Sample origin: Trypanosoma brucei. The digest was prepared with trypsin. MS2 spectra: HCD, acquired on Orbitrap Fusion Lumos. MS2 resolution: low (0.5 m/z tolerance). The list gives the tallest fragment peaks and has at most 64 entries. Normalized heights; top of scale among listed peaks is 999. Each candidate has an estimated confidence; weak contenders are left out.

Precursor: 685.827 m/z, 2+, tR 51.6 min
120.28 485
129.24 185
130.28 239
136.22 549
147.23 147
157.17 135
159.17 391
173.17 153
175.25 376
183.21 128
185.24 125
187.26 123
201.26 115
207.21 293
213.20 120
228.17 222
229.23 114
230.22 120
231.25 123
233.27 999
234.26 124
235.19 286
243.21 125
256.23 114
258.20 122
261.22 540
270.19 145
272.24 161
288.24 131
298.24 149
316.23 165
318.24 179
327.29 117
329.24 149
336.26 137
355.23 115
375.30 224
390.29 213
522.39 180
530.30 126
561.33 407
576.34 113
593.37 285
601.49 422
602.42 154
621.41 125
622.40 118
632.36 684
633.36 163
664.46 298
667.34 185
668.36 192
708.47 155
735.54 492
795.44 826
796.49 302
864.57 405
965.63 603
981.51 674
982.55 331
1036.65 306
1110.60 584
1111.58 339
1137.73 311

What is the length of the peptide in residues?
A total of 11 residues.

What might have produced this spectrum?
FLEWYAGEAER (99%)

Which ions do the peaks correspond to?
y1 +R (175.25), y3 +AE (375.30), y5 +GE (561.33), y6 +A (632.36), y7 +Y (795.44), y8 +W (981.51), y9 +E (1110.60), b2 +FL (261.22), b3 +E (390.29), b4 +W (576.34), y1-H2O (157.17), b2-H2O (243.21), a2 (233.27), immonium Y (136.22), immonium W (159.17), y6 iso1 (633.36), y7 iso1 (796.49), y8 iso1 (982.55), y9 iso1 (1111.58)